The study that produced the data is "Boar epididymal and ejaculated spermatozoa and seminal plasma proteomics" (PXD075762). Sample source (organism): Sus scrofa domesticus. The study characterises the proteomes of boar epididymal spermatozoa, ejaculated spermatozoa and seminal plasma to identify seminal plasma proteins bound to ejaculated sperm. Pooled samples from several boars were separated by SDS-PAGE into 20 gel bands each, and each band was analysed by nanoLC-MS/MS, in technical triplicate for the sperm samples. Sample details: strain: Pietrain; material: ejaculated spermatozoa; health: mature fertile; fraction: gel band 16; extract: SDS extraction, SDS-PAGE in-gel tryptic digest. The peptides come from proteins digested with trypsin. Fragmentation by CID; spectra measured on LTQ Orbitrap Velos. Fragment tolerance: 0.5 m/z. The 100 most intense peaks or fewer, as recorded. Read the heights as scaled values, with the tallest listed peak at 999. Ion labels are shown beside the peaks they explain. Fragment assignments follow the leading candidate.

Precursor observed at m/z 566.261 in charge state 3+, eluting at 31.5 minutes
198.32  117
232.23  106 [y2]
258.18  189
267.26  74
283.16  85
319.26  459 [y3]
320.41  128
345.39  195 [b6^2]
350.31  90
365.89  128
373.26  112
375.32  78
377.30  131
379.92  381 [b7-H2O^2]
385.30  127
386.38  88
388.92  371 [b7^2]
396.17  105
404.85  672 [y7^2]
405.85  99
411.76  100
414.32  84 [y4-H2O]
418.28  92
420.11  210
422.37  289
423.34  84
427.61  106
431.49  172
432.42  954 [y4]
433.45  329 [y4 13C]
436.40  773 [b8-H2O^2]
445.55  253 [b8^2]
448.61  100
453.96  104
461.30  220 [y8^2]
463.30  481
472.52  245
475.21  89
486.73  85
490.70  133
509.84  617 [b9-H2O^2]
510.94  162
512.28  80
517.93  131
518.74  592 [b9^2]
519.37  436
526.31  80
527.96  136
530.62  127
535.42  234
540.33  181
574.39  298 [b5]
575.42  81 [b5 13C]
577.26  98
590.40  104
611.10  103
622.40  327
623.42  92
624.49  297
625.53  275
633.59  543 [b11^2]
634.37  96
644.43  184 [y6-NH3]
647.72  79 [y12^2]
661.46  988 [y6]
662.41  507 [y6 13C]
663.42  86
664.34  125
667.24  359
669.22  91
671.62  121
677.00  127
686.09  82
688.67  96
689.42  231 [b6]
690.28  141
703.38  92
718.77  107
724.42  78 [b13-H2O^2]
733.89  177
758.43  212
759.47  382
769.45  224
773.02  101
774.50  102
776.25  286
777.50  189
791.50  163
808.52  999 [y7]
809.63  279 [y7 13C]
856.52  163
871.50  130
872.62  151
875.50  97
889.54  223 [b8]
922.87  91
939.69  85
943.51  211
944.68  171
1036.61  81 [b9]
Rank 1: HHEAVDSIM[+15.9949]NDLSGR - 99%
Formula: C68H109N23O26S
Theoretical neutral mass: 1695.7635 Da
Cleavages seen: 9 of 14
From protein: Receptor expression-enhancing protein 6 (REEP6, A0A8D0W8W5)
Position in protein: 147-161
Protein's organism: Sus scrofa
Neutral mass: 1695.761 Da
Order not shown by the fragments: H1-E3, A4-V5, N10-D11, G14-R15